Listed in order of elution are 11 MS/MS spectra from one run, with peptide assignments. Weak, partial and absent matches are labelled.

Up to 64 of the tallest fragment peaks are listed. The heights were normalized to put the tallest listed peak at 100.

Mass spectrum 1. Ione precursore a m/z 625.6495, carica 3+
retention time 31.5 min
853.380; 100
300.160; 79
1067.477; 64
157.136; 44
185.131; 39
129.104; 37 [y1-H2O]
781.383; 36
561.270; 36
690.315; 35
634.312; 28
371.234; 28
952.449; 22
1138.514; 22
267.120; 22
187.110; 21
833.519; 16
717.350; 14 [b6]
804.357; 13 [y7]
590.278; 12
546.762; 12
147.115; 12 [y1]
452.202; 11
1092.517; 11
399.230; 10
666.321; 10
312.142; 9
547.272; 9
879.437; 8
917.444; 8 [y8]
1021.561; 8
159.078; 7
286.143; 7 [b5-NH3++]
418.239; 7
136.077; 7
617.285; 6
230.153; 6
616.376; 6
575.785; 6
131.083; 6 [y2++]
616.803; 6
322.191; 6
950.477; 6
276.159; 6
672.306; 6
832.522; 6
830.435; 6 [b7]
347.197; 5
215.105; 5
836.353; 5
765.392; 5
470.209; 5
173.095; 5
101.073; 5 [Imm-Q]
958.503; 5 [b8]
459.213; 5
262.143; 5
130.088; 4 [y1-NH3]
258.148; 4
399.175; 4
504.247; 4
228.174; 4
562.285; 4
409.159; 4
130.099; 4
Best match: KQTETEIQLGNQEDNK
Estimated confidence: likely, 80%
Other contenders: KQTETEIQLNGQEDNK, long shot, 10%
These differ by one swap of neighbours.
Likely also present: EATANVTMEASK, charge 2, m/z 626.31; its peaks: y6 at 666.321, y7 at 765.392, y8 at 879.437, y9 at 950.477

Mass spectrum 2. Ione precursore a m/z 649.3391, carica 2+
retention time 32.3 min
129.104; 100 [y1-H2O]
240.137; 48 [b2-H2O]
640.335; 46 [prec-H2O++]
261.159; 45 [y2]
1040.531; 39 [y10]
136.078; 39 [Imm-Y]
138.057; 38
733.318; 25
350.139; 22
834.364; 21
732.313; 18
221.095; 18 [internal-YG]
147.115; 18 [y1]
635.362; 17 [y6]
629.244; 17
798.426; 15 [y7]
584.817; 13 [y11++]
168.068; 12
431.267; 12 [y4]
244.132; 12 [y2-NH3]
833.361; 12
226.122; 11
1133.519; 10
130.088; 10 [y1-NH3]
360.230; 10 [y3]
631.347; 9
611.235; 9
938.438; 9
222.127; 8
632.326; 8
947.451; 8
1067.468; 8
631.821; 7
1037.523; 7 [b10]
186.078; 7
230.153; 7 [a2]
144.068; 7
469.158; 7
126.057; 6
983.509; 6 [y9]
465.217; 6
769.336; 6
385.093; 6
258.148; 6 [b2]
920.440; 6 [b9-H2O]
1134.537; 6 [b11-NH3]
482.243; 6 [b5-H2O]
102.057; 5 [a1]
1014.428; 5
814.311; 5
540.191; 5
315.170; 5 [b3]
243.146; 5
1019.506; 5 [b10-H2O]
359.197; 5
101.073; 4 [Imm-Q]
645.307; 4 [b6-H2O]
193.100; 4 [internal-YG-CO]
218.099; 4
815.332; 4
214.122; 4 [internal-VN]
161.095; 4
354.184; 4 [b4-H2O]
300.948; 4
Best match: EKGGQYGFAVNK
Estimated confidence: near certain, 99%
Other contenders: nothing close

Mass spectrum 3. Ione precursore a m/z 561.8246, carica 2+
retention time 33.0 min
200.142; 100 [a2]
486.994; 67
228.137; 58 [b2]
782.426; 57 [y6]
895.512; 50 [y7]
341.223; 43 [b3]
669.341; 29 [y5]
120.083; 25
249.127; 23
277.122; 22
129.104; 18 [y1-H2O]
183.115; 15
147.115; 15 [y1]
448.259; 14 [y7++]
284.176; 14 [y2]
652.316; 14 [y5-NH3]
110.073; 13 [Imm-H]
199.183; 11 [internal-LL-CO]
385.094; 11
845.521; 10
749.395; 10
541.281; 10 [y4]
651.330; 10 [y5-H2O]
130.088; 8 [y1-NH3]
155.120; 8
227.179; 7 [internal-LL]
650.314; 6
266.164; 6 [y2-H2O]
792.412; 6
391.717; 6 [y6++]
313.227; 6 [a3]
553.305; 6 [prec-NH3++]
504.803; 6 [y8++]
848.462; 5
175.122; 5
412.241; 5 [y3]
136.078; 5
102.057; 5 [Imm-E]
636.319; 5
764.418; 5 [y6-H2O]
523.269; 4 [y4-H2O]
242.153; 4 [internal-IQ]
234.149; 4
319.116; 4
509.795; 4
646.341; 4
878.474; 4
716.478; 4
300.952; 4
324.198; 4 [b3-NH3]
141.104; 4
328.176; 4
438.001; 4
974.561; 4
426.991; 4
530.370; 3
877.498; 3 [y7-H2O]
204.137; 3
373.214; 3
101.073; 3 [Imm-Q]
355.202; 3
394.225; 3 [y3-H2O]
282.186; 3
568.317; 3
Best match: NLLIQEQHK
Estimated confidence: near certain, 99%
Other contenders: nothing close
Protein match: cysteine-S-conjugate beta-lyase (CKN69_05280, A0A7Z8CYU5); Species: Carnobacterium divergens

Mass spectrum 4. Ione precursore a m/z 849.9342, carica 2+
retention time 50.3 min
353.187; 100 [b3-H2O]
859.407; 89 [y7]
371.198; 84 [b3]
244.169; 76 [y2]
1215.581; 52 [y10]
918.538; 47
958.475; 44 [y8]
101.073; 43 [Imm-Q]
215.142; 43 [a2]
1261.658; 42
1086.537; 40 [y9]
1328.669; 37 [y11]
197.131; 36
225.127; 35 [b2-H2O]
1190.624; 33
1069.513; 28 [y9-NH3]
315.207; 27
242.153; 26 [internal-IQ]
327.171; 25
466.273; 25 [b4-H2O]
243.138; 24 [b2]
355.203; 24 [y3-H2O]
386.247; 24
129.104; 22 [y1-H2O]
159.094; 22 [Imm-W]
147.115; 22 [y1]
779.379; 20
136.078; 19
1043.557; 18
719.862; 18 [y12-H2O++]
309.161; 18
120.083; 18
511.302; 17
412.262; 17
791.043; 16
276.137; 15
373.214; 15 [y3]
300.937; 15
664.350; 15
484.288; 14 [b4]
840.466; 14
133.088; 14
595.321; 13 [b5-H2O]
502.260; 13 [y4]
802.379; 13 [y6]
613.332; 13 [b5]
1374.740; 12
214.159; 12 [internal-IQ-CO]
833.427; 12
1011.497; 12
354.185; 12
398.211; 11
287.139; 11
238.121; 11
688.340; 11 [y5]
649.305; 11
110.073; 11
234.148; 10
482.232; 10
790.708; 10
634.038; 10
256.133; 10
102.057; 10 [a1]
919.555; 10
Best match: EIQLEQVGNWEEPK
Estimated confidence: near certain, 99%
Other contenders: nothing close
Protein match: 3'-5' exonuclease DinG (dinG, A0A7Z8CY97); Species: Carnobacterium divergens

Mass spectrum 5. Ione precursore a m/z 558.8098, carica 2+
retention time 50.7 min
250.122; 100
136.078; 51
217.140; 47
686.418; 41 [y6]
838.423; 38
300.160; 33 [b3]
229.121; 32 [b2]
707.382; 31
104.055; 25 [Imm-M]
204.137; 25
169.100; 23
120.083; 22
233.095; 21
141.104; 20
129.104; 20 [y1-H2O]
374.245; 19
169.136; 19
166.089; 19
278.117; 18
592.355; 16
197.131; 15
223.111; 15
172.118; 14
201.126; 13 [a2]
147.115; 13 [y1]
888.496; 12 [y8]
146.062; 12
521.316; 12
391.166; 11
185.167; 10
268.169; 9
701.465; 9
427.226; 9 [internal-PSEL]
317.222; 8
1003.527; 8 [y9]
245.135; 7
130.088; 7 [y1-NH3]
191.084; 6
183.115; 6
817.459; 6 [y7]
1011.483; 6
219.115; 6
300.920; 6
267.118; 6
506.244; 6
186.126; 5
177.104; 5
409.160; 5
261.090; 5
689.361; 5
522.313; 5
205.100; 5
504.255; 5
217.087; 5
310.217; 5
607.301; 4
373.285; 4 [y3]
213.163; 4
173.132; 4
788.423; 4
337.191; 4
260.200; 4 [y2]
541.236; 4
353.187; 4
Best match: LDAMPSELLK
Estimated confidence: near certain, 99%
Other contenders: nothing close

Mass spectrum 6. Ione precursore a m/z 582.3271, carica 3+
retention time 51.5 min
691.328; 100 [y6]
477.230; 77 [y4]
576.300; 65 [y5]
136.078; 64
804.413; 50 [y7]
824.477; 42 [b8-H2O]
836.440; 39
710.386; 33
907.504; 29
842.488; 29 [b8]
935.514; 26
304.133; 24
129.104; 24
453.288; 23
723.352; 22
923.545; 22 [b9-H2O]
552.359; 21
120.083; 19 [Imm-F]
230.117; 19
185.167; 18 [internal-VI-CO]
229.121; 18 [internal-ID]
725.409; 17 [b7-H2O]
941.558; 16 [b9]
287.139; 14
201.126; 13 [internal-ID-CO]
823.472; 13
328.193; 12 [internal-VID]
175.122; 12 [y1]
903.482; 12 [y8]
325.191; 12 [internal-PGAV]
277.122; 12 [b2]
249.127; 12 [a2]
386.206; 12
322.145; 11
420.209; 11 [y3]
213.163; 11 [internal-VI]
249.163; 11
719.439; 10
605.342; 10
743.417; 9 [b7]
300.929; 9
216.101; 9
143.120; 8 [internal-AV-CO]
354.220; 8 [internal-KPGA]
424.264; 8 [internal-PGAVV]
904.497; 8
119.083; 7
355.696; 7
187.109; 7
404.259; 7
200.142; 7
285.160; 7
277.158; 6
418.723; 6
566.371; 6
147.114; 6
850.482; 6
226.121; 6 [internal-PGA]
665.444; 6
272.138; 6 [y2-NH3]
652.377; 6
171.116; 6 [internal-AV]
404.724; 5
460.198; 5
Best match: EFIKPGAVVIDVGMNR
Estimated confidence: near certain, 99%
Other contenders: nothing close

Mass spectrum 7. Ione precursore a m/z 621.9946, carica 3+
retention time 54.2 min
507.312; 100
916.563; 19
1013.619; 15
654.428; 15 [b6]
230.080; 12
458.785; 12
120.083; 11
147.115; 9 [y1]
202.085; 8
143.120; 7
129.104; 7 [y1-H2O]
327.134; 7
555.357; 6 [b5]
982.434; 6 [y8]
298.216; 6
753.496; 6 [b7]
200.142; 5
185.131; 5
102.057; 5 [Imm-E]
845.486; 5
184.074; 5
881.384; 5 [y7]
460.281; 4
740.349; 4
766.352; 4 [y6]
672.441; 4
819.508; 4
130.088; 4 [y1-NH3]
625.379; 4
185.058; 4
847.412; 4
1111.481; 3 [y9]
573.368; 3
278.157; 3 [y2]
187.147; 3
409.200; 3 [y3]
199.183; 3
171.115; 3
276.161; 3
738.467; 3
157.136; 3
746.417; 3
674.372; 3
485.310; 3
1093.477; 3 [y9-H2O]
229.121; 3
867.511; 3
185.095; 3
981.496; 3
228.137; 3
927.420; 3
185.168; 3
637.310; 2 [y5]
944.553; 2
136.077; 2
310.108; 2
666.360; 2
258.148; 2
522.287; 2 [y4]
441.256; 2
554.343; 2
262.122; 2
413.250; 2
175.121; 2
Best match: KLIEAVVETDEDLMMK
Estimated confidence: near certain, 99%
Other contenders: nothing close
Protein match: Elongation factor G (fusA, A0A2R7ZU98); Species: Carnobacterium divergens
Likely also present: NDPPFVIAIEK, charge 2, m/z 621.85; its peaks: b2 at 230.080, y2 at 276.161, b3 at 327.134, y4 at 460.281, y5 at 573.368, y6 at 672.441, y7 at 819.508, y8 at 916.563, y9 at 1013.619

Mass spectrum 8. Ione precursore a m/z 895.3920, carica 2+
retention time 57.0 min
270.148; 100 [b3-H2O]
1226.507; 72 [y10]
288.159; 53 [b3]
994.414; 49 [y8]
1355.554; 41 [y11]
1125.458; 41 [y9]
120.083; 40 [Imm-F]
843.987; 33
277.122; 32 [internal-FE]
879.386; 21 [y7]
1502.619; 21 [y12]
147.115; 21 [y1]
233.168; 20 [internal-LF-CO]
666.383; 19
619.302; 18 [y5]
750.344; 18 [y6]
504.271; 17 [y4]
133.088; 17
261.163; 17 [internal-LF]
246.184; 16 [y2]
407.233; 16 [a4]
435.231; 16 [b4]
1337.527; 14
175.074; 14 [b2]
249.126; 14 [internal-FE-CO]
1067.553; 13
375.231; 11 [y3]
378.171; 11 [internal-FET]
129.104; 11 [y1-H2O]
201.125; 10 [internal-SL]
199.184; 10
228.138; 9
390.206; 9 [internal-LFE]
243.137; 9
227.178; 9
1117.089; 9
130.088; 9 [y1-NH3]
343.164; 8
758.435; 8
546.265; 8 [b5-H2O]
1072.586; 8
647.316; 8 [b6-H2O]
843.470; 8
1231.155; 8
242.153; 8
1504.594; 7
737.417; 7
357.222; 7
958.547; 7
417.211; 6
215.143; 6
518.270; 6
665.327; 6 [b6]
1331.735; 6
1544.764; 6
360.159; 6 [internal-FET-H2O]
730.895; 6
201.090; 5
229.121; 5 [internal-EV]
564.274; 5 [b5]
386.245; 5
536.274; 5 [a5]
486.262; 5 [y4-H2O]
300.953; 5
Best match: SSLFETMDEMDEEVK
Estimated confidence: near certain, 99%
Other contenders: nothing close
Protein match: Chromosome partition protein Smc (smc, A0AAW8R7D9); Species: Carnobacterium divergens

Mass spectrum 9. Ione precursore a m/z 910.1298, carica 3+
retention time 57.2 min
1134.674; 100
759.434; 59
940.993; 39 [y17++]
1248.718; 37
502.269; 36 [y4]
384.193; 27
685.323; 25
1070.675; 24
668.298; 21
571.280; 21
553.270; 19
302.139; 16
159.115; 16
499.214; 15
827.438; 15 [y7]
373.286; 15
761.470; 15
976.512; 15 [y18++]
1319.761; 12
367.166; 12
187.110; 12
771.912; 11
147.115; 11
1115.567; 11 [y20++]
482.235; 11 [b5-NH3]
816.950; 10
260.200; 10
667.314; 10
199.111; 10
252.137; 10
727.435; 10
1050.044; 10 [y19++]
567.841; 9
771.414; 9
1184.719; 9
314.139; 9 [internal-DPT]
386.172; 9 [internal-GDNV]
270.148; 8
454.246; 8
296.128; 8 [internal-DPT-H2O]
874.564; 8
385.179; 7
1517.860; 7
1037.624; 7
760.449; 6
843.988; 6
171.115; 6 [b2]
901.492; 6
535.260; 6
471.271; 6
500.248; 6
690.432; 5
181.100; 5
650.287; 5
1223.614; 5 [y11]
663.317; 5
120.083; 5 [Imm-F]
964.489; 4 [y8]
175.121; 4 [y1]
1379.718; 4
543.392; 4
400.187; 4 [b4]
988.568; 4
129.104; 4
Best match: IGDNVMFAPGVQLYSATHPLDPTER
Estimated confidence: very likely, 90%
Other contenders: nothing close
Protein match: Acetyltransferase (CKN69_04965, A0A5F0N365); Species: Carnobacterium divergens
Likely also present: SVDPTANPYLAM(ox)AVLLK, charge 2, m/z 910.00; its peaks: y1 at 147.115, b2 at 187.110, y2 at 260.200, b3 at 302.139, y3 at 373.286, y5 at 543.392, b6 at 571.280, b7 at 685.323, y6 at 690.432, y7 at 761.470, y9 at 1037.624, y10 at 1134.674, y11 at 1248.718, y12 at 1319.761, y14 at 1517.860

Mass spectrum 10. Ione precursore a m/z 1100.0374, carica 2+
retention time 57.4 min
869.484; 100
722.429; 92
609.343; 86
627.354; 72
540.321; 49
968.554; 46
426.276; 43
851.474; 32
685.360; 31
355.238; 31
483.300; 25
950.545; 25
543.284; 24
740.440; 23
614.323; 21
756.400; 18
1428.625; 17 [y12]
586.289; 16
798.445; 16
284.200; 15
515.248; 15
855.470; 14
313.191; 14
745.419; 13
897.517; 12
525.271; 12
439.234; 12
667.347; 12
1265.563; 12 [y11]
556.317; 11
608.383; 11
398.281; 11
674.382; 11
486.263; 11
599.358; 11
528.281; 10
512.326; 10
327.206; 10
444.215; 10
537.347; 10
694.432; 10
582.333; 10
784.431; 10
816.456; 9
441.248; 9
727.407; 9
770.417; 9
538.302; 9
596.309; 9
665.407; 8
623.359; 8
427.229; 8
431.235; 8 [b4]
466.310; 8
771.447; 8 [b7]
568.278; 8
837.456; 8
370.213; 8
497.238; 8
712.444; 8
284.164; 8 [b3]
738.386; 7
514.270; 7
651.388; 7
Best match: SPVFLQVYGQSEC(cam)GPMIMR
Estimated confidence: toss-up, 60%
Other contenders: other, toss-up, 40%

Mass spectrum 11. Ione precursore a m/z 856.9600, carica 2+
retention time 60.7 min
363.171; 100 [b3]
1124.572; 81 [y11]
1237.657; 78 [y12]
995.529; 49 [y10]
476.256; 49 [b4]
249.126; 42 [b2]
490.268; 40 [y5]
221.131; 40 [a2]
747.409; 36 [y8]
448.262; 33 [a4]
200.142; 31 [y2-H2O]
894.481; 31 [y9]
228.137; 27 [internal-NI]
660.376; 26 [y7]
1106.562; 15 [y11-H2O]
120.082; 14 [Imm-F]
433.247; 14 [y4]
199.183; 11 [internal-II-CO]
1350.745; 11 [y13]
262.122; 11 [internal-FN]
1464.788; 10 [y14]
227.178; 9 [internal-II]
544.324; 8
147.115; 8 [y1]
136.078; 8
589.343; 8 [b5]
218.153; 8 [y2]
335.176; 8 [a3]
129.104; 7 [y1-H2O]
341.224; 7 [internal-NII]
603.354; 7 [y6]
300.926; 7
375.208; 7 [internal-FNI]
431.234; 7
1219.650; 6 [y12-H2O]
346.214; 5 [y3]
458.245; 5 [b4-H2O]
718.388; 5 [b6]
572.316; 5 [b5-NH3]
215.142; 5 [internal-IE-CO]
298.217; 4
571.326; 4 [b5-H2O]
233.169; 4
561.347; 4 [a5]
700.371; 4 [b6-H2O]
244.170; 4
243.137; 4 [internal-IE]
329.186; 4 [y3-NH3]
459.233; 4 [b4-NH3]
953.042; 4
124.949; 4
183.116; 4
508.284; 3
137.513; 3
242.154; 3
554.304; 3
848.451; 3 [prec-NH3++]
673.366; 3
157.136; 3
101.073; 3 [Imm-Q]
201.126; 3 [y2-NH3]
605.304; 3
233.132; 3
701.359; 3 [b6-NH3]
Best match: TFNIIETFSGIGSQAK
Estimated confidence: near certain, 99%
Other contenders: nothing close
Protein match: Cytosine-specific methyltransferase (MX635_10185, A0AAW8RAS8); Species: Carnobacterium divergens

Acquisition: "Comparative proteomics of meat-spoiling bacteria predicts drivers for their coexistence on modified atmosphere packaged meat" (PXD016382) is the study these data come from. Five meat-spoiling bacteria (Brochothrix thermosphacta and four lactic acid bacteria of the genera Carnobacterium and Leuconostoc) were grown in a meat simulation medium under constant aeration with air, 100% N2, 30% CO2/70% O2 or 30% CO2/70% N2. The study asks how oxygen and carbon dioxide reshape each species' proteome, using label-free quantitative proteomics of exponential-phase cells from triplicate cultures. Recorded for this sample: material: bacterial cells; medium: meat simulation medium; time: exponential growth phase. The protease here was trypsin. The instrument was Q Exactive HF-X, and the fragmentation method was HCD.